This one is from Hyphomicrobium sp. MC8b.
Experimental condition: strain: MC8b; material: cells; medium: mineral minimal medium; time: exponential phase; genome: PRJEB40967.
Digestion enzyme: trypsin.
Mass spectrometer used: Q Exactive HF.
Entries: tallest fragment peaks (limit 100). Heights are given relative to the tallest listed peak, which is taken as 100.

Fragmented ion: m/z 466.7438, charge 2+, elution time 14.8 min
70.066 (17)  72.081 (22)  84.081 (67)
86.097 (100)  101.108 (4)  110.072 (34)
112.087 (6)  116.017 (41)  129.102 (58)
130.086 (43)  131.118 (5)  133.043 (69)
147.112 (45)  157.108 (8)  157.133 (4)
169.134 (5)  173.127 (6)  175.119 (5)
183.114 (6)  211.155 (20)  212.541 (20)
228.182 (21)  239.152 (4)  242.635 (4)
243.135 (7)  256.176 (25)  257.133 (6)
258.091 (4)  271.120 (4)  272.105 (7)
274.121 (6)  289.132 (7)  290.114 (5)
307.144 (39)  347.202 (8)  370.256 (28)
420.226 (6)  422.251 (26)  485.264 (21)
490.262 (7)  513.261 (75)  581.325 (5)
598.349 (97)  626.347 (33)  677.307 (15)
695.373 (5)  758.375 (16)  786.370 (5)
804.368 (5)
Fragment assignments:
* 147.112 = y1
* 307.144 = y2
* 420.226 = y3
* 677.307 = y5
* 256.176 = b2
* 513.261 = b4
* 257.133 = b4^2+
* 626.347 = b5
* 786.370 = b6
* 129.102 = y1-H2O
* 130.086 = y1-NH3
* 289.132 = y2-H2O
* 290.114 = y2-NH3
* 239.152 = b2-NH3
* 228.182 = a2
* 485.264 = a4
* 598.349 = a5
* 758.375 = a6
* 258.091 = internal PC(+57.02)
* 274.121 = internal C(+57.02)L
* 70.066 = Imm-P
* 72.081 = Imm-V
* 84.081 = Imm-K-NH3
* 86.097 = Imm-L/I
* 101.108 = Imm-K
* 112.087 = Imm-R-NH3
* 133.043 = Imm-C(cam)
Top hit: RVPC(+57.02)LC(+57.02)K
Probability correct: 95%
Mods: carbamidomethylation on C4 and carbamidomethylation on C6 | Chemical formula: C38H69N13O10S2 | Theoretical neutral mass: 931.4732 Da | Precursor mass error: -0.1 ppm | Matched intensity: 76% | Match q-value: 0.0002 | Neutral mass: 931.473 Da | Residues whose order the peaks leave open: R1-V2, P3-C4